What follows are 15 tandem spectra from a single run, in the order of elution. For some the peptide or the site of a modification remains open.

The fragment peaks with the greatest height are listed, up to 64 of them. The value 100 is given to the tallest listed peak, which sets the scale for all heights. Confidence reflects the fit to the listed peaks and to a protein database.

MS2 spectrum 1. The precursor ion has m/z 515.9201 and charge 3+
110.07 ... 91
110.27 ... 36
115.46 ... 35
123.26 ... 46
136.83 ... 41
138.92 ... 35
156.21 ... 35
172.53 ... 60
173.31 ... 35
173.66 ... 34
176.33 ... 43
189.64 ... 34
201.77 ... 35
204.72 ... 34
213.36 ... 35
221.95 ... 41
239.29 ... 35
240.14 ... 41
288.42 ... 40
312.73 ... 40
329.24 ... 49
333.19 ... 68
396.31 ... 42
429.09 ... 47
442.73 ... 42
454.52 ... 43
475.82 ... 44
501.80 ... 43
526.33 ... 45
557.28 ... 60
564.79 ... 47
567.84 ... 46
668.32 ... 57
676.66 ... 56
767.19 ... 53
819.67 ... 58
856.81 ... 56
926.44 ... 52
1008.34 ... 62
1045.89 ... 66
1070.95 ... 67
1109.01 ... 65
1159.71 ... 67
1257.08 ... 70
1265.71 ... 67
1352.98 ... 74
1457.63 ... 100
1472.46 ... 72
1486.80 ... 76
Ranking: {"(tmt)-VTNSDDQSHGTR": "45%", "anything else": "55%"}
Peak identities: immonium H at 110.07, b1 at 329.24, y3 at 333.19, y5 at 557.28, y6-NH3 at 668.32

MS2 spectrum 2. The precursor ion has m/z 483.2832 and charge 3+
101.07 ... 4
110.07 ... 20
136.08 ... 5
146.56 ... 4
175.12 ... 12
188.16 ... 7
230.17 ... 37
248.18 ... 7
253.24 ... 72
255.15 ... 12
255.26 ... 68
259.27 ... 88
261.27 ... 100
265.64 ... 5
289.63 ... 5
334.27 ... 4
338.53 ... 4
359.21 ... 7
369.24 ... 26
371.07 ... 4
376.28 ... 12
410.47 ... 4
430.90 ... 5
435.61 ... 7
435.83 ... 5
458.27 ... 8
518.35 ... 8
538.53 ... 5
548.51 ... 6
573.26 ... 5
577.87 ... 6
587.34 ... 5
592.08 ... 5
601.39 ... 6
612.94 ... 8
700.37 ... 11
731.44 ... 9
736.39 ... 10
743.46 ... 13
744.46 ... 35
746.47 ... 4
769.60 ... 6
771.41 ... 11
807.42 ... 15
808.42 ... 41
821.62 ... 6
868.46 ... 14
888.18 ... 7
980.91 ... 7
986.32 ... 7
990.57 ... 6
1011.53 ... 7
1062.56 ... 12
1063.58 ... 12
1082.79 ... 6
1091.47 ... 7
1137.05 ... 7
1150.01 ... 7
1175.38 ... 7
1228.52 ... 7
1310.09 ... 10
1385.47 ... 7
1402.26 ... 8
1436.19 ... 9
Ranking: {"(tmt)-RPPPANQVSPR": "85%", "anything else": "15%"}
Explained intensity: 15% | Residues the ladder does not order: N6-Q7, V8-P10
Peak identities: immonium Q at 101.07, y1 at 175.12, whole tag at 230.17, y2-NH3 at 255.15, y4 at 458.27, y6 at 700.37, b5-NH3 at 731.44, y7 at 771.41, y8 at 868.46, b7 at 990.57, y10 at 1062.56

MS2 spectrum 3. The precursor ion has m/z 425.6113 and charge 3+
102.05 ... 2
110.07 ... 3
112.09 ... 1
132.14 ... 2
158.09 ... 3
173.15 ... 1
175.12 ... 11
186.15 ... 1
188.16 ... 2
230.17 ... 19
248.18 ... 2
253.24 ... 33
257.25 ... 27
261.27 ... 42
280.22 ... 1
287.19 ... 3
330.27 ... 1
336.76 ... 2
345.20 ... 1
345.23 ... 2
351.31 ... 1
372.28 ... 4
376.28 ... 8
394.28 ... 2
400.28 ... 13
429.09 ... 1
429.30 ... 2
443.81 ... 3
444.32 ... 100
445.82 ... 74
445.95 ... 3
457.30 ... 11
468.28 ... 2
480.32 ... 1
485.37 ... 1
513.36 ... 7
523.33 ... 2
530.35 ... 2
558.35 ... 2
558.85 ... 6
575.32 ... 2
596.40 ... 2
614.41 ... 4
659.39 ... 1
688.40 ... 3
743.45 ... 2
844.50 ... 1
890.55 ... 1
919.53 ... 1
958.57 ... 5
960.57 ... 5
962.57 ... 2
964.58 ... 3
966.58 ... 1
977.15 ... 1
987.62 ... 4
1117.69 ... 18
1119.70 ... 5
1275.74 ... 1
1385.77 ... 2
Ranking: {"(tmt)-K(tmt)ITEGLR": "85%", "anything else": "15%"}
Explained intensity: 10% | Residues the ladder does not order: T3-E4
Peak identities: immonium E at 102.05, immonium R-NH3 at 112.09, y1-NH3 at 158.09, y1 at 175.12, whole tag at 230.17, y3 at 345.23, y5 at 575.32, y6 at 688.40, b5 at 987.62

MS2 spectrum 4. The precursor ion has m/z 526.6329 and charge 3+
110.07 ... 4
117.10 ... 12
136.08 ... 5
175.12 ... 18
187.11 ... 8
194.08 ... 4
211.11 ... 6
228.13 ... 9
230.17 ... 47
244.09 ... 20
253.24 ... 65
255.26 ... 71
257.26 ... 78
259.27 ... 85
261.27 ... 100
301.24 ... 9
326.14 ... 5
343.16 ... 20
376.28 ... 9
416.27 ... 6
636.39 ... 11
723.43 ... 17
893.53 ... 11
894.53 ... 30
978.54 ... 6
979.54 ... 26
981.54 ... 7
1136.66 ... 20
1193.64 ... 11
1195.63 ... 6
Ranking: no reliable match

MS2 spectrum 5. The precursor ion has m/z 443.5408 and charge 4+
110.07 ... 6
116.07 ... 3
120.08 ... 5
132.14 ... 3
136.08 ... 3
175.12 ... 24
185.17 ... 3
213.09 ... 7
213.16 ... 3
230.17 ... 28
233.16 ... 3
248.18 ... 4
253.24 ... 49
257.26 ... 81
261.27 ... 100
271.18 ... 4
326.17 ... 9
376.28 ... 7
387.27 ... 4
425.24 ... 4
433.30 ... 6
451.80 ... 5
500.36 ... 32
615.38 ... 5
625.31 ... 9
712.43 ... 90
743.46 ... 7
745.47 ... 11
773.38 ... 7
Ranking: {"(tmt)-K(tmt)K(tmt)DPDLVIR": "98%"}
Explained intensity: 38% | Residues the ladder does not order: K1-D3, V7-I8
Peak identities: y1 at 175.12, whole tag at 230.17, y2-NH3 at 271.18, PDL internal at 326.17, y3 at 387.27, PDLV internal at 425.24, y4 at 500.36, y5 at 615.38, y6 at 712.43

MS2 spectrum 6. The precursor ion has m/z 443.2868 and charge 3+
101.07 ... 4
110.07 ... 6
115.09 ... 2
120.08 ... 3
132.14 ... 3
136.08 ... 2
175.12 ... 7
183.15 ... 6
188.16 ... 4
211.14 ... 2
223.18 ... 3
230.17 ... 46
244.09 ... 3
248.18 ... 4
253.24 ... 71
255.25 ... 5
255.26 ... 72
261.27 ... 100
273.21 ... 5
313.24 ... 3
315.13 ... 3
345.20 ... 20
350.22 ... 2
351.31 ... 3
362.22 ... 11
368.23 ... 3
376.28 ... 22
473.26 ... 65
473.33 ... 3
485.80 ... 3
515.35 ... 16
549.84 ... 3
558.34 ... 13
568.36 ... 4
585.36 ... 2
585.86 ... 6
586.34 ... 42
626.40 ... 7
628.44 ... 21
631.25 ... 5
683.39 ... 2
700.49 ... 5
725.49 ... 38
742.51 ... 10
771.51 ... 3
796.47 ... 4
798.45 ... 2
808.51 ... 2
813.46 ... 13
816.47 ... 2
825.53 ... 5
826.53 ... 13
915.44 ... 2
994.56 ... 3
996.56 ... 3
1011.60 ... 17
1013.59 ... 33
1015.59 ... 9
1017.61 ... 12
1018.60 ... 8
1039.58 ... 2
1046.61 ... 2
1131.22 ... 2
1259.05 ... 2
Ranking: {"(tmt)-DQLPIRK(tmt)": "85%", "anything else": "15%"}
Explained intensity: 38% | Residues the ladder does not order: none
Peak identities: immonium Q at 101.07, whole tag at 230.17, b1 at 345.20, y1 at 376.28, b2 at 473.26, y2-NH3 at 515.35, a3 at 558.34, b3 at 586.34, y3-NH3 at 628.44, b4 at 683.39, y4-NH3 at 725.49, y4 at 742.51, b5 at 796.47

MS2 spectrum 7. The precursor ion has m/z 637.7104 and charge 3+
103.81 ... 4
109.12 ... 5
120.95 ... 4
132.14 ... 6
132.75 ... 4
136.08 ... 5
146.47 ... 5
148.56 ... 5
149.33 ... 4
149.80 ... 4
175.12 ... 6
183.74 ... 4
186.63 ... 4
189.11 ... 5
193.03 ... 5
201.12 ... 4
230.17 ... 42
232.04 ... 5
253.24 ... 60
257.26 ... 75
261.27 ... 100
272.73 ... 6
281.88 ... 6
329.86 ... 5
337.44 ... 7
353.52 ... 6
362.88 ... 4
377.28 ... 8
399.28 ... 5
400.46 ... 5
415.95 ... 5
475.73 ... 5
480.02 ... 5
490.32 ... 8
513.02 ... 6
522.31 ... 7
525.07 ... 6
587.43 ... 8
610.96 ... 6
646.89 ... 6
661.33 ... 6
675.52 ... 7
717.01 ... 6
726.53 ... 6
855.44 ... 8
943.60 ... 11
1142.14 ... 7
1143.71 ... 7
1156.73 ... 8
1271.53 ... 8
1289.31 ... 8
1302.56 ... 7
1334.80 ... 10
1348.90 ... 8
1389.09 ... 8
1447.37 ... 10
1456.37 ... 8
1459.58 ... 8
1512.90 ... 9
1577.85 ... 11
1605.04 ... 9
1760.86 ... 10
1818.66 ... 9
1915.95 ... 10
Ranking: {"(tmt)-K(tmt)LNELSYDK(tmt)N": "65%", "anything else": "35%"}
Peak identities: immonium Y at 136.08, whole tag at 230.17, y2 at 490.32, b1 at 587.43, y5 at 855.44, b4 at 943.60, b6 at 1143.71

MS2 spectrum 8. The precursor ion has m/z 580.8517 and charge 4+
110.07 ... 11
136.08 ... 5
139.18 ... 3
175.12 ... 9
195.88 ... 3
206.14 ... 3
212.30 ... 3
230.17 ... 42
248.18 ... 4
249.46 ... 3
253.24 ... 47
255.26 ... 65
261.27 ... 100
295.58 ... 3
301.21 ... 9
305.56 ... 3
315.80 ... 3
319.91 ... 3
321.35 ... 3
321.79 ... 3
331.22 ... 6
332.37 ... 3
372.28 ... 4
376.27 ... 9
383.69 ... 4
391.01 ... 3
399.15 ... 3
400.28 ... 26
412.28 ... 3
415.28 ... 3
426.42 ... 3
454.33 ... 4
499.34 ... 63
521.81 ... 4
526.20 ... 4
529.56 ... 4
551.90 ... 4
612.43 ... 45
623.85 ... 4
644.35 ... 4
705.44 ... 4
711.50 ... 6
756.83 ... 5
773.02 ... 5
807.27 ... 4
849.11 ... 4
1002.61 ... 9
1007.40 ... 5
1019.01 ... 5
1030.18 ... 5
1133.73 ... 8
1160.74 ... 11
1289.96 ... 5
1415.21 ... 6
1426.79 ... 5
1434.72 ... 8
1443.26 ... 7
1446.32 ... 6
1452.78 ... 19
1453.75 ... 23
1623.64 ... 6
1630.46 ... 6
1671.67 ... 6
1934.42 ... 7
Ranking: {"(tmt)-AVVIVPSDEEYK(tmt)K(tmt)R": "80%", "anything else": "20%"}
Peak identities: immonium Y at 136.08, y1 at 175.12, whole tag at 230.17, b1 at 301.21, a2 at 372.28, b2 at 400.28, b3 at 499.34, b4 at 612.43, b5 at 711.50

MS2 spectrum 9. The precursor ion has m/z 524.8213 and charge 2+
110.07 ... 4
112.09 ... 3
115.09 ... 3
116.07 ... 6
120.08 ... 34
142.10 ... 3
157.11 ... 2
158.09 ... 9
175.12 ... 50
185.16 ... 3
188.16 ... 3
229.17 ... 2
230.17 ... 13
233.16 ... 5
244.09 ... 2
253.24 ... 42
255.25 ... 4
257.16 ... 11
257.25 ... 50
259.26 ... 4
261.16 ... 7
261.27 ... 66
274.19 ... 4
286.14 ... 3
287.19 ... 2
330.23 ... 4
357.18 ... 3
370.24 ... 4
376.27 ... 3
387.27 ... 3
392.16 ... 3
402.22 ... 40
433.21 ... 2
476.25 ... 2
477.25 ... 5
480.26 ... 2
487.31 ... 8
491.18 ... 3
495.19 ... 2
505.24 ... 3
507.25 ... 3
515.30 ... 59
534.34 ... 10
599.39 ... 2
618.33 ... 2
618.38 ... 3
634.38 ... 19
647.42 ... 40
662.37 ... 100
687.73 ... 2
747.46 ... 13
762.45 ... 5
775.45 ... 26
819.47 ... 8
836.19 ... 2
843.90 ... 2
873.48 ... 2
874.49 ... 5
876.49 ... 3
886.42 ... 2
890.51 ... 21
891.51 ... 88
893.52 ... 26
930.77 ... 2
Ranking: {"(tmt)-GDIFLVR": "40%", "(tmt)-GDILFVR": "5%", "anything else": "55%"}
The peaks leave doubt about the order of one residue pair.
Peak identities for the first candidate: immonium R-NH3 at 112.09, immonium F at 120.08, y1-H2O at 157.11, y1-NH3 at 158.09, y1 at 175.12, whole tag at 230.17, IF-CO internal at 233.16, y2-NH3 at 257.16, IF internal at 261.16, y2 at 274.19, b1 at 287.19, y3-NH3 at 370.24, y3 at 387.27, b2 at 402.22, a3 at 487.31, b3 at 515.30, y4 at 534.34, a4 at 634.38, y5 at 647.42, b4 at 662.37, a5 at 747.46, y6 at 762.45, b5 at 775.45

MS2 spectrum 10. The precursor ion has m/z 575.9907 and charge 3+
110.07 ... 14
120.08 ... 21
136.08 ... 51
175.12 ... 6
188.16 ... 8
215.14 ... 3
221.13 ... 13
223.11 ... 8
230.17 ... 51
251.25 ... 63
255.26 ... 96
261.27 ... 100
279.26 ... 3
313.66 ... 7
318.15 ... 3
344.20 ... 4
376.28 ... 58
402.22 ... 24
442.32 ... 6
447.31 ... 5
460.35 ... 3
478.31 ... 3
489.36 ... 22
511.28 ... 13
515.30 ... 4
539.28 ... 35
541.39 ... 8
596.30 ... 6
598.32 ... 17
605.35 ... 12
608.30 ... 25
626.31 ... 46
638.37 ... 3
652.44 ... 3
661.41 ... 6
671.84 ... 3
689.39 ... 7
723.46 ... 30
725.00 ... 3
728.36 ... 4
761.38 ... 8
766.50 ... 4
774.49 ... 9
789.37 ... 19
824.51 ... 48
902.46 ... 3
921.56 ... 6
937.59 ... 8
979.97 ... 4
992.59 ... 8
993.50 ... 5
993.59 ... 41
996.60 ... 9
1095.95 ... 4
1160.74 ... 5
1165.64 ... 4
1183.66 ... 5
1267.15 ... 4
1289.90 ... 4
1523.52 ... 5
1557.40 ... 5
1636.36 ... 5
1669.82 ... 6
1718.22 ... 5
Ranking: unidentified

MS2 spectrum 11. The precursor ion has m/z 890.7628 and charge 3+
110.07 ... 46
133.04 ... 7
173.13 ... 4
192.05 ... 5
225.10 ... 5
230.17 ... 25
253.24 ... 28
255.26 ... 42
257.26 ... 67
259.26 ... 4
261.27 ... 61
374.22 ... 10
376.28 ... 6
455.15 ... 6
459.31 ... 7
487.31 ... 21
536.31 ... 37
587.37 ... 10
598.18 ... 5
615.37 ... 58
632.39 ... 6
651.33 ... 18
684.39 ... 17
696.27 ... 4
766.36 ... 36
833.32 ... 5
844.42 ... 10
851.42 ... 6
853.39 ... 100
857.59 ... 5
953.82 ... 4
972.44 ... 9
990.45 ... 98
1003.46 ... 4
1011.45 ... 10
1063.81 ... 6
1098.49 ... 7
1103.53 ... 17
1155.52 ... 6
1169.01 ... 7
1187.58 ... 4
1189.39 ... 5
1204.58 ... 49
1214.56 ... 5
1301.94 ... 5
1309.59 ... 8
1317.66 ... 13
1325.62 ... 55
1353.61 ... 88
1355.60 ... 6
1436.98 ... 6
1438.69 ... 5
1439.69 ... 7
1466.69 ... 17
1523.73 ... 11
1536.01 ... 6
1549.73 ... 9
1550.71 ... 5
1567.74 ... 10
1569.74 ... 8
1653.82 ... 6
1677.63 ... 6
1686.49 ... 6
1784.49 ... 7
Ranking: unknown

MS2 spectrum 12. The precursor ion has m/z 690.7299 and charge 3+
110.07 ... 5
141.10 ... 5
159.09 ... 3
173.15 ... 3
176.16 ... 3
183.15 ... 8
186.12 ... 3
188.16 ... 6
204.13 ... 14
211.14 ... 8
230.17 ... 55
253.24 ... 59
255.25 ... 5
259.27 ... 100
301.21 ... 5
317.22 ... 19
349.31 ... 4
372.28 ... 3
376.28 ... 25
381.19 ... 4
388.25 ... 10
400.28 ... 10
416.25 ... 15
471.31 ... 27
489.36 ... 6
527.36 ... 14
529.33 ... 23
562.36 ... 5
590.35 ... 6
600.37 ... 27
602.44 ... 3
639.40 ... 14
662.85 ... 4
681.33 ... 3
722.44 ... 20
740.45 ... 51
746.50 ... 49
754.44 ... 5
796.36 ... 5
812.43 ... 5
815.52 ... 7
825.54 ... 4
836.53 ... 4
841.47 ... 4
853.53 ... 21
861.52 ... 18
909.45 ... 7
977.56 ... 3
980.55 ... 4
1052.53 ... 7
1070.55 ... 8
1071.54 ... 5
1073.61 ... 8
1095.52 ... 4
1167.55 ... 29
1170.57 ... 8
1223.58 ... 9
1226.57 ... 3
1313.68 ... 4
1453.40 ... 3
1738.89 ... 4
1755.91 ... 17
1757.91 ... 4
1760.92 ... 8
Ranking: no peptide assigned

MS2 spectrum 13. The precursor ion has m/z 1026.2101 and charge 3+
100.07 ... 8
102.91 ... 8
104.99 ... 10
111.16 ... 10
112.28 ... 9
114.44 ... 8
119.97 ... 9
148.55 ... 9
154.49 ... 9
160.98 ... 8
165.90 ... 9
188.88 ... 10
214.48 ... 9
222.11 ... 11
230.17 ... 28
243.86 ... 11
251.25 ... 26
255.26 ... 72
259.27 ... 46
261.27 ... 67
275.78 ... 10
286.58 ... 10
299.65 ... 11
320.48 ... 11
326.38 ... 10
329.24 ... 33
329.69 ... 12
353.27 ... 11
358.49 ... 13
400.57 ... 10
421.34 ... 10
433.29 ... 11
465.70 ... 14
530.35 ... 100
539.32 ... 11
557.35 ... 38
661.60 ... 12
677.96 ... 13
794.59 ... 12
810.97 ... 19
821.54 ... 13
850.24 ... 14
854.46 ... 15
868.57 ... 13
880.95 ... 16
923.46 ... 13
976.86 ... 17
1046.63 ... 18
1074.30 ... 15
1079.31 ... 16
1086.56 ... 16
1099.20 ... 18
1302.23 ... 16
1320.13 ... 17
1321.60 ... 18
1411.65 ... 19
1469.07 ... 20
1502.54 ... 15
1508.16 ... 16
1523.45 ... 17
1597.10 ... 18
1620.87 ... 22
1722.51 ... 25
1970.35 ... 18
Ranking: no confident match

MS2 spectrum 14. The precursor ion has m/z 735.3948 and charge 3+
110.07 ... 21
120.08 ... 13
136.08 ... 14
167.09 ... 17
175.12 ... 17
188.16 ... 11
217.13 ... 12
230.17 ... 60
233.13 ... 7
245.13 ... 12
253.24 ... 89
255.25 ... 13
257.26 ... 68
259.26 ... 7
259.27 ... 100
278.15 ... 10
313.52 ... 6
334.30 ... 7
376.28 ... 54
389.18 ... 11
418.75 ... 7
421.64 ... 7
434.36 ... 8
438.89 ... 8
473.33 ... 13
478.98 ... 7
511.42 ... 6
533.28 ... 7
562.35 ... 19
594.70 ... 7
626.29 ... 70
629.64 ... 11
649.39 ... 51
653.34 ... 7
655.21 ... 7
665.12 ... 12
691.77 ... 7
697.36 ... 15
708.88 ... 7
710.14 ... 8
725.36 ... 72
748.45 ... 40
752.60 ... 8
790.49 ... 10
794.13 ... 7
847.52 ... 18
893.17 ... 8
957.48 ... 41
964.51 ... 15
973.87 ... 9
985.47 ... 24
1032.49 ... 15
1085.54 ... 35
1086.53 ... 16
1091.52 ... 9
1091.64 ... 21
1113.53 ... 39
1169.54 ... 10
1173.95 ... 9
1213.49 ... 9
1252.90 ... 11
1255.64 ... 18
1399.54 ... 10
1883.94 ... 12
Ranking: unidentified

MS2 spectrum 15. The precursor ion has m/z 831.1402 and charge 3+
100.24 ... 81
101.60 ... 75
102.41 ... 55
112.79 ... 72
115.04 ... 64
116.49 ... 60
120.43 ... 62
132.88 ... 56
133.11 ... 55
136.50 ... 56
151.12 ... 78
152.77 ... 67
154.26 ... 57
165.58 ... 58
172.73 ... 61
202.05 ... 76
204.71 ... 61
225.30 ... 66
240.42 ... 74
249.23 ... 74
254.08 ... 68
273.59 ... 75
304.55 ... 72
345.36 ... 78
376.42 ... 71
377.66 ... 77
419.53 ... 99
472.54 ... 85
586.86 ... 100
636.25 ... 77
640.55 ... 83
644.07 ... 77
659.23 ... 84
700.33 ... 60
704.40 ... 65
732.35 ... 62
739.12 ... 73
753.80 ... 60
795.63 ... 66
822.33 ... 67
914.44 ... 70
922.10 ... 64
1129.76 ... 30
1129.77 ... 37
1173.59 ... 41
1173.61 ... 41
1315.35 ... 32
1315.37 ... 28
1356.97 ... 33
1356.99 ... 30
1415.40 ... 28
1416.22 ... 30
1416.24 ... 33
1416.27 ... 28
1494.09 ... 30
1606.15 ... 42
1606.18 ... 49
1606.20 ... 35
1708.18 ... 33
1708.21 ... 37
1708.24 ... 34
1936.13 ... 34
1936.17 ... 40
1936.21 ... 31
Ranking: unassigned

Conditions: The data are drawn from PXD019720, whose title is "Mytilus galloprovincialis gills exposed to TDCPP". Derived from Mytilus galloprovincialis. The peptides come from proteins digested with trypsin. The peptides were measured on LTQ Orbitrap Elite.